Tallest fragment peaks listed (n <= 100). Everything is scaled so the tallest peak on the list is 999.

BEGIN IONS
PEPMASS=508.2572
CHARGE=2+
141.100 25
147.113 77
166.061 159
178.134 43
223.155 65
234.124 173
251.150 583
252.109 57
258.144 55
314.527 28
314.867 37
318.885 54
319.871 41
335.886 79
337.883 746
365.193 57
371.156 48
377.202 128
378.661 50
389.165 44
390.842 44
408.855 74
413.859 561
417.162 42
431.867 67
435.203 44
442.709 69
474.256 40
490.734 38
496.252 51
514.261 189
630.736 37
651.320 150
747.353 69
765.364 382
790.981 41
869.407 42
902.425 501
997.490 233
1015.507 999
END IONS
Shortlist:
1) LHNHHTEK | 99%
Elemental formula: C43H66N16O13; Bond coverage: 6 of 7; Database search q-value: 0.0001; Cleavage: one end was not made by the enzyme; Residues the ladder does not order: T6-E7
Fragment assignments: 147.11 (y1); 223.16 (a2); 251.15 (b2); 258.14 (y2-H2O); 365.19 (b3); 377.20 (y3); 389.17 (HNH internal); 435.20 (b7^2+); 442.71 (y7-H2O^2+); 496.25 (y4-H2O); 514.26 (y4); 651.32 (y5); 747.35 (y6-H2O); 765.36 (y6); 869.41 (b7); 902.43 (y7); 1015.51 (prec)

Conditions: The sample is from Homo sapiens. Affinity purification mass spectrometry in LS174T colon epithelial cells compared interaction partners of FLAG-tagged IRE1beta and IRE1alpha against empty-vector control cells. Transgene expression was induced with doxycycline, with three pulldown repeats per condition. Sample details: strain: LS174T; material: colon epithelial cell line. The digesting enzyme was trypsin. The instrument was Q Exactive. Charge deconvolution was applied to those fragments whose charge was readable.